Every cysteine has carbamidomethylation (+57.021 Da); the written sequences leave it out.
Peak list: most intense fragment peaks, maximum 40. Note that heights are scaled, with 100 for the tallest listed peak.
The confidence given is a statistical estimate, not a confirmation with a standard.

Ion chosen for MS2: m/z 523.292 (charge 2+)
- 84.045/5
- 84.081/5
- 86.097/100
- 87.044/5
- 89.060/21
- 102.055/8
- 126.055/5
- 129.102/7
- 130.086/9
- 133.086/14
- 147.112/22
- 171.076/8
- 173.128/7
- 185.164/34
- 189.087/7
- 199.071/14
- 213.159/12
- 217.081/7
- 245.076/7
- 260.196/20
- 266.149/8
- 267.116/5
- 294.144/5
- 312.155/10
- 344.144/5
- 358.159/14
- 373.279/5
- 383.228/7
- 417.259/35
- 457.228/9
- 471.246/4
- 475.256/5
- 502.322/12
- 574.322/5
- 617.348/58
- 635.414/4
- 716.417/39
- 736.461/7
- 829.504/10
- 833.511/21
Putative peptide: ESLVDEIIK
Reliability: 0.99
Mods: none
Formula: C46H80N10O17
Calculated monoisotopic mass: 1044.5703 Da
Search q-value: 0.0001
Fragment annotation:
* 147.112 = y1
* 260.196 = y2
* 373.279 = y3
* 502.322 = y4
* 617.348 = y5
* 716.417 = y6
* 829.504 = y7
* 217.081 = b2
* 129.102 = y1-H2O
* 130.086 = y1-NH3
* 199.071 = b2-H2O
* 312.155 = b3-H2O
* 102.055 = a1
* 189.087 = a2
* 185.164 = internal LV-CO
* 213.159 = internal LV
* 245.076 = internal DE
* 344.144 = internal VDE
* 358.159 = internal DEI
* 457.228 = internal LVDE
* 471.246 = internal DEII
* 84.045 = immonium E-H2O
* 84.081 = immonium K-NH3
* 86.097 = immonium L/I

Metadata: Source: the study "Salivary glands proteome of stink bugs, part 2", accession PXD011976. Species of origin: Nezara viridula. Conditions of this sample: material: salivary glands; sex and stage: mature female; extract: soluble protein extract, trypsin digest. Digested with trypsin. The experiment used Q Exactive Plus as its mass spectrometer.